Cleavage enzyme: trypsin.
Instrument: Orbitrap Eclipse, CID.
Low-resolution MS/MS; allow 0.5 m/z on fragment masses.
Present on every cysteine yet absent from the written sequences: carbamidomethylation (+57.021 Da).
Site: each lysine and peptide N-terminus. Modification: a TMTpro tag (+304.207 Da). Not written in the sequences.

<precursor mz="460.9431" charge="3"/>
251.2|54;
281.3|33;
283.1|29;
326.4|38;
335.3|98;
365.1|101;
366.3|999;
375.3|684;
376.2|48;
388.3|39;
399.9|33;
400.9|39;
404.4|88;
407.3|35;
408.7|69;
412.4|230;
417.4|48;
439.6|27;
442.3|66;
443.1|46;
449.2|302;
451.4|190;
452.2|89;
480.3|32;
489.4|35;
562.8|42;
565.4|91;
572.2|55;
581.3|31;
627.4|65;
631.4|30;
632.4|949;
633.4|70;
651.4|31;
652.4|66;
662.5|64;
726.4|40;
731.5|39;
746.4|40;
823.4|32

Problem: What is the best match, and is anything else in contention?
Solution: VPMPSNK, strong

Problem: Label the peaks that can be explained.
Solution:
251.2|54 [unassigned];
281.3|33 [unassigned];
283.1|29 [unassigned];
326.4|38 [unassigned];
335.3|98 [unassigned];
365.1|101 [b4^2];
366.3|999 [y4-H2O^2];
375.3|684 [y4^2];
376.2|48 [unassigned];
388.3|39 [unassigned];
399.9|33 [unassigned];
400.9|39 [unassigned];
404.4|88 [b1];
407.3|35 [unassigned];
408.7|69 [b5^2];
412.4|230 [unassigned];
417.4|48 [unassigned];
439.6|27 [unassigned];
442.3|66 [unassigned];
443.1|46 [unassigned];
449.2|302 [unassigned];
451.4|190 [y1];
452.2|89 [unassigned];
480.3|32 [unassigned];
489.4|35 [y6^2];
562.8|42 [unassigned];
565.4|91 [y2];
572.2|55 [unassigned];
581.3|31 [unassigned];
627.4|65 [unassigned];
631.4|30 [unassigned];
632.4|949 [b3];
633.4|70 [b3 iso1];
651.4|31 [unassigned];
652.4|66 [y3];
662.5|64 [unassigned];
726.4|40 [unassigned];
731.5|39 [y4-H2O];
746.4|40 [unassigned];
823.4|32 [unassigned]

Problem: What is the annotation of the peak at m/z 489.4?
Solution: Ion: y6^2. m/z: 489.4. Corresponds to the last 6 residues (PMPSNK), charge 2+.

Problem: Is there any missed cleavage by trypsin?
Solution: No.

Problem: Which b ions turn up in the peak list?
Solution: b1, b3, b4 and b5.

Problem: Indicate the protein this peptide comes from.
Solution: Protein IWS1 homolog (IWS1, Q96ST2), residues 754 to 760.